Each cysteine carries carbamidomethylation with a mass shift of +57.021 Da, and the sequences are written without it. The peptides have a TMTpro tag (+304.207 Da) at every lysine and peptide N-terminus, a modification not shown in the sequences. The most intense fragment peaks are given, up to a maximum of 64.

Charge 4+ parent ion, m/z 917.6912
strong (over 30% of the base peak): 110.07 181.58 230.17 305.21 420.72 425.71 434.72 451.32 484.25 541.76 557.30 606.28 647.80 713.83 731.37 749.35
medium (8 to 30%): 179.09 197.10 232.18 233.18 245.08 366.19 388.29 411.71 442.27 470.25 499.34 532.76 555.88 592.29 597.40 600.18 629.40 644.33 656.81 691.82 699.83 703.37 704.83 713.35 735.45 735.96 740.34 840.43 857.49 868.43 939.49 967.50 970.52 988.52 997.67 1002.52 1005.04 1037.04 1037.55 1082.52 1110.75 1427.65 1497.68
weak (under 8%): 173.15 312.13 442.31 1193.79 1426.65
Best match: HDSSHVDETNAPS[Phospho]EEDEFM[Oxidation]INKK
Reliability: near certain
Monoisotopic mass: 3666.7331 Da
Precursor error: +0.7 ppm
Cleavages seen: 16 of 22
From protein: Elongator complex protein 3, putative (PF3D7_1227800, Q8I5E0)
Protein's organism: Plasmodium falciparum
Order not shown by the fragments: P12-F18
Matched peaks:
451.32: y1
442.31: y2^2+
997.67: y3
499.34: y3^2+
1110.75: y4
555.88: y4^2+
629.40: y5^2+
442.27: b1
557.30: b2
644.33: b3
731.37: b4
366.19: b4^2+
868.43: b5
434.72: b5^2+
967.50: b6
484.25: b6^2+
1082.52: b7
541.76: b7^2+
606.28: b8^2+
656.81: b9^2+
1426.65: b10
713.83: b10^2+
1497.68: b11
749.35: b11^2+
1193.79: y5-CH4SO
597.40: y5-CH4SO^2+
988.52: y11-H3PO4^2+
1037.04: y12-H3PO4^2+
713.35: b4-H2O
425.71: b5-H2O^2+
532.76: b7-H2O^2+
647.80: b9-H2O^2+
704.83: b10-H2O^2+
740.34: b11-H2O^2+
703.37: a4
840.43: a5
939.49: a6
245.08: internal DE
312.13: internal SSH
110.07: immonium H
305.21: intact tag
1037.55: y12-H3PO4^2+ 13C
1427.65: b10 13C

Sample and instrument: The material is from Plasmodium falciparum 3D7. Recorded for this sample: strain: 3D7; material: schizonts; treatment: compound 2 for 2 h then washout for 15 min; extract: phosphopeptides (SMOAC TiO2 and Fe-NTA), high pH reversed-phase fraction; tmt mix: PKG-GFP control, pkg T695A and pkg T695E lines (rapamycin treated), 3 biological x 2 technical replicates; fraction: 4. The proteins were cleaved with trypsin. The fragmentation method was HCD, and the measurements were made on Orbitrap Eclipse.